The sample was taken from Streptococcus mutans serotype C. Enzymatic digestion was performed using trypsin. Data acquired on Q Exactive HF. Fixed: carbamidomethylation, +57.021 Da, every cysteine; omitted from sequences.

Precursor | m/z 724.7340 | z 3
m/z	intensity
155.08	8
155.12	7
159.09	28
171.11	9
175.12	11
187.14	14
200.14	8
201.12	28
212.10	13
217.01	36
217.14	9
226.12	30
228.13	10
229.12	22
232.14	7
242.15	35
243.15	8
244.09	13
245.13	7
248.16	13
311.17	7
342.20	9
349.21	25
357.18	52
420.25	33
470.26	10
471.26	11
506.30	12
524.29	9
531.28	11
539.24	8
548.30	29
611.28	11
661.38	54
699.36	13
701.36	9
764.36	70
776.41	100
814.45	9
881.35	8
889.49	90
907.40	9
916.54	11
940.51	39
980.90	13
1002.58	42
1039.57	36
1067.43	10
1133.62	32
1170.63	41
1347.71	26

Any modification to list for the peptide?
No, there is none to report.

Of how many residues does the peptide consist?
A total of 19 residues.

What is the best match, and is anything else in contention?
IQDLLNKDVMLLDLQATTK (confidence 99%)

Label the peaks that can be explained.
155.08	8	unknown
155.12	7	unknown
159.09	28	unknown
171.11	9	unknown
175.12	11	unknown
187.14	14	unknown
200.14	8	internal LN-CO
201.12	28	internal DL-CO
212.10	13	unknown
217.01	36	unknown
217.14	9	internal ML-CO
226.12	30	unknown
228.13	10	internal LN
229.12	22	internal DL
232.14	7	unknown
242.15	35	b2
243.15	8	unknown
244.09	13	internal QD
245.13	7	internal ML
248.16	13	y2
311.17	7	unknown
342.20	9	internal DLL
349.21	25	y3
357.18	52	b3
420.25	33	y4
470.26	10	b4
471.26	11	internal LNKD
506.30	12	unknown
524.29	9	unknown
531.28	11	y5-NH3
539.24	8	unknown
548.30	29	y5
611.28	11	unknown
661.38	54	y6
699.36	13	unknown
701.36	9	unknown
764.36	70	unknown
776.41	100	y7
814.45	9	unknown
881.35	8	unknown
889.49	90	y8
907.40	9	unknown
916.54	11	unknown
940.51	39	b8
980.90	13	unknown
1002.58	42	y9
1039.57	36	b9
1067.43	10	unknown
1133.62	32	y10
1170.63	41	b10
1347.71	26	y12

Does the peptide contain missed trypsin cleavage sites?
Total missed: 1 (after K7).